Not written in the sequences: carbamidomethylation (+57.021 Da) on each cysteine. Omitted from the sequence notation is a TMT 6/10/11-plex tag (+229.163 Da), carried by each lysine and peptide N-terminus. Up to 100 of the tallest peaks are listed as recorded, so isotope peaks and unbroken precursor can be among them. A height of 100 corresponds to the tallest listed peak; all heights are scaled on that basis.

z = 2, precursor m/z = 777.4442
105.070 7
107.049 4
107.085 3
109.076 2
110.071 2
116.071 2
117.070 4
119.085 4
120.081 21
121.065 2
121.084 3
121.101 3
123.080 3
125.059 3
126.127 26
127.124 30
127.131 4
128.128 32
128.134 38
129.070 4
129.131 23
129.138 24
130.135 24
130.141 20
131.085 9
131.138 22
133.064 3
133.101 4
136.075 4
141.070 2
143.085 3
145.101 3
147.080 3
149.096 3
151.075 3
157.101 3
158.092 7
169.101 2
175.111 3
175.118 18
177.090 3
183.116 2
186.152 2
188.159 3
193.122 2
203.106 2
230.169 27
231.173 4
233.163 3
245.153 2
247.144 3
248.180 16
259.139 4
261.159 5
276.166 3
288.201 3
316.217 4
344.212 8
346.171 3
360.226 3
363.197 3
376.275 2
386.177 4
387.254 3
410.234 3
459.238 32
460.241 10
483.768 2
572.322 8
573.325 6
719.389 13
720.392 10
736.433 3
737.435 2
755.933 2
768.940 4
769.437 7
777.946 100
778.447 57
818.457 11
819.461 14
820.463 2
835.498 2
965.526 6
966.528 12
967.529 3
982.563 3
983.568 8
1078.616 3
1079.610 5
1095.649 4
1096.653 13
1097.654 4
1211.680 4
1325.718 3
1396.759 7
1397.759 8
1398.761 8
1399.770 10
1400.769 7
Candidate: NDIFVFLLSTR
Posterior probability: 0.99
Theoretical neutral mass: 1552.8816 Da
Intensity explained: 52%
Order taken from the database: none
Annotated peaks: 175.12 = y1 | 276.17 = y2 | 363.20 = y3 | 736.43 = y6 | 835.50 = y7 | 982.56 = y8 | 1095.65 = y9 | 344.21 = b1 | 459.24 = b2 | 572.32 = b3 | 719.39 = b4 | 818.46 = b5 | 965.53 = b6 | 1078.62 = b7 | 158.09 = y1-NH3 | 259.14 = y2-NH3 | 346.17 = y3-NH3 | 316.22 = a1 | 360.23 = IFV internal | 120.08 = Imm-F | 230.17 = intact tag | 126.13 = reporter ion | 127.12 = reporter ion | 127.13 = reporter ion | 128.13 = reporter ion | 128.13 = reporter ion | 129.13 = reporter ion | 129.14 = reporter ion | 130.14 = reporter ion | 130.14 = reporter ion | 131.14 = reporter ion | 121.08 = Imm-F isotope | 231.17 = intact tag isotope | 460.24 = b2 isotope | 573.33 = b3 isotope | 720.39 = b4 isotope | 737.44 = y6 isotope

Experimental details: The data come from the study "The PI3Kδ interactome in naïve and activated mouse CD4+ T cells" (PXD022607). Species: Mus musculus. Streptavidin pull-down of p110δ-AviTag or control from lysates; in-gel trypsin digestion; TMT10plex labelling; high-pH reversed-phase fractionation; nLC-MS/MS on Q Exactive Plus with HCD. Sample conditions: material: CD4+ T cell blasts; extract: streptavidin affinity purification; mixed: p110δ-AviTag vs control pull-down, unstimulated vs TCR-stimulated. The digestion used trypsin. Mass spectrometer Q Exactive Plus, fragmentation HCD.